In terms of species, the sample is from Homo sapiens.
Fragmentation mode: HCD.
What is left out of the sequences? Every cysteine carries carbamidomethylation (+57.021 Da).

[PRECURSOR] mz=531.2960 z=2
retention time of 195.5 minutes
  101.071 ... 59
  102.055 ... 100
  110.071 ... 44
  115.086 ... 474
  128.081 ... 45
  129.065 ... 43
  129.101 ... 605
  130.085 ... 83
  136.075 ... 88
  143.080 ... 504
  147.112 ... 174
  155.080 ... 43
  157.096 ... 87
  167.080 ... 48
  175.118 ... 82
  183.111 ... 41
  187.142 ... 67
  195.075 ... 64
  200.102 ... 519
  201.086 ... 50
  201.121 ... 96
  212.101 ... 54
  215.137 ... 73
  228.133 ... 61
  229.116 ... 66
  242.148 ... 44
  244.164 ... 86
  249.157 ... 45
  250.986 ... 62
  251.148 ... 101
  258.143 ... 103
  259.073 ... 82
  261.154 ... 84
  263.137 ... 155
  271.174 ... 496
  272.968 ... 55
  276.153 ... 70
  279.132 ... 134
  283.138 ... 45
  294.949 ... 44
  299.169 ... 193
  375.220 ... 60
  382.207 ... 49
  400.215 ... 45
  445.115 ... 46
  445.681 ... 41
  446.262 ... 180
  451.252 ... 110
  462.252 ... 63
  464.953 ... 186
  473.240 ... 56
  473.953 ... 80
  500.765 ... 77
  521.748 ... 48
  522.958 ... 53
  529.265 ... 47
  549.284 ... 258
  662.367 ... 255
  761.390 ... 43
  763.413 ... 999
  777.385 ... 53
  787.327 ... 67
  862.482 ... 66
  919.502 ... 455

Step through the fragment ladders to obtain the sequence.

Precursor: m/z 531.2960; charge: 2+; neutral mass: 1060.577 Da.

y-ion series, C-terminus onward, starting at 19.018 (water plus a proton):
y1 147.112: +128.094 = K
y2 276.153: +129.041 = E
y3 375.220: +99.067 = V
y4 462.252: +87.032 = S
y5 549.284: +87.032 = S
y6 662.367: +113.083 = L/I
y7 763.413: +101.046 = T
y8 862.482: +99.069 = V
y9 919.502: +57.020 = G
From the end of the y ladder to the whole peptide (MH+): 142.08 = possibly A + A

Beginning at a proton (1.007), read the b ions from the N-terminus:
b2 143.080: +142.073 = possibly A + A
b3 200.102: +57.022 = G
b4 299.169: +99.067 = V
b5 400.215: +101.046 = T

Reading, N- to C-terminus: (142.073 Da)GVTLSSVEK (unresolved stretches are given as masses). L = Leu or Ile.

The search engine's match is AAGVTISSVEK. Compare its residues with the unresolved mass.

142.073: AA, 142.074 by calculation
The peptide's calculated mass is 1060.576 Da.

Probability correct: 99%
Labelled peaks:
101.071	internal AG-CO
102.055	Imm-E
115.086	a2
129.065	internal AG
129.101	y1-H2O
130.085	y1-NH3
143.080	b2
147.112	y1
157.096	internal GV
183.111	internal VT-H2O
187.142	internal TI-CO
200.102	b3
201.121	internal VT
215.137	internal TI
228.133	internal AGV
229.116	internal VE
258.143	y2-H2O
271.174	a4
276.153	y2
299.169	b4
375.220	y3
382.207	y7^2
400.215	b5
451.252	y9-H2O^2
462.252	y4
549.284	y5
662.367	y6
763.413	y7
862.482	y8
919.502	y9